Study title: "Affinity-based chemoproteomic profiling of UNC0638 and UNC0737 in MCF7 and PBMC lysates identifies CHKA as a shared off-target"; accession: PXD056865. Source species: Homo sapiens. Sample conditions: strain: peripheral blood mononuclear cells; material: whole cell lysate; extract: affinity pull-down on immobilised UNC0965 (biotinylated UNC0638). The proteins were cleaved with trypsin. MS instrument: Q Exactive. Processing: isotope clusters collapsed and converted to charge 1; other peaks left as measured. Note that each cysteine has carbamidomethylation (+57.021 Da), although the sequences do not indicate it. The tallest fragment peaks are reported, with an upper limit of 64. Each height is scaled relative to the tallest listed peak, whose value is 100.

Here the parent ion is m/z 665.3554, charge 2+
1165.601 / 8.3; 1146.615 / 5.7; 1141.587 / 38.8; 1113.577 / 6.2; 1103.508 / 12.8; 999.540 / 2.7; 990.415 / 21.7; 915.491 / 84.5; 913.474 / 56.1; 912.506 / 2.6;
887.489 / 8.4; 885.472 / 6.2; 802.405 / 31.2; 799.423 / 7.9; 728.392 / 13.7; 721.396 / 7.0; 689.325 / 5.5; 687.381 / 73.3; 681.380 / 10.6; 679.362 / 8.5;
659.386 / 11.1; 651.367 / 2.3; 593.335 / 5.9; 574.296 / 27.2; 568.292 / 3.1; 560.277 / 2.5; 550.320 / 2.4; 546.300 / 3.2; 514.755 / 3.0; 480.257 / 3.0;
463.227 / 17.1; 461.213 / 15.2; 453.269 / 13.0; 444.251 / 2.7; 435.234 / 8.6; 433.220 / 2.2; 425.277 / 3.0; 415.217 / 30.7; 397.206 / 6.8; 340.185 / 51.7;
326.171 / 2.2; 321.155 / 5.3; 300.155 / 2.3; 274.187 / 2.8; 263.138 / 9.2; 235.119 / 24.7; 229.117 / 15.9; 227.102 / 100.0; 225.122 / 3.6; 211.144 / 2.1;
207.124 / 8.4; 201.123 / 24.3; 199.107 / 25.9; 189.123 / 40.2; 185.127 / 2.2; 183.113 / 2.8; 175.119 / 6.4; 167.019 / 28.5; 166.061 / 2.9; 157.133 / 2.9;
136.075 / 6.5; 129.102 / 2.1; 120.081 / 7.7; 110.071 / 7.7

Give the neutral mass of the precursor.
The m/z less the proton mass (1.00728), all multiplied by 2, is 1328.696 Da.

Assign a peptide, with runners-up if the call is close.
LDPHPELLPELG, probability 99%

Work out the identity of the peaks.
- imm. H, 110.071
- y2, 189.123
- a2, 201.123
- b2, 229.117
- y3-H2O, 300.155
- b3, 326.171
- internal PEL, 340.185
- y4-H2O, 397.206
- y4, 415.217
- a4, 435.234
- internal PELL, 453.269
- internal PHPE, 461.213
- b4, 463.227
- internal PELLP, 550.320
- b5, 560.277
- internal PHPEL, 574.296
- internal PELLPE, 679.362
- internal PHPELL, 687.381
- b6, 689.325
- b7, 802.405
- b8, 915.491
- b10, 1141.587

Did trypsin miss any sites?
No missed sites.

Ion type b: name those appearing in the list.
b2, b3, b4, b5, b6, b7, b8 and b10.

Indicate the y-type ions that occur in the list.
y2 and y4.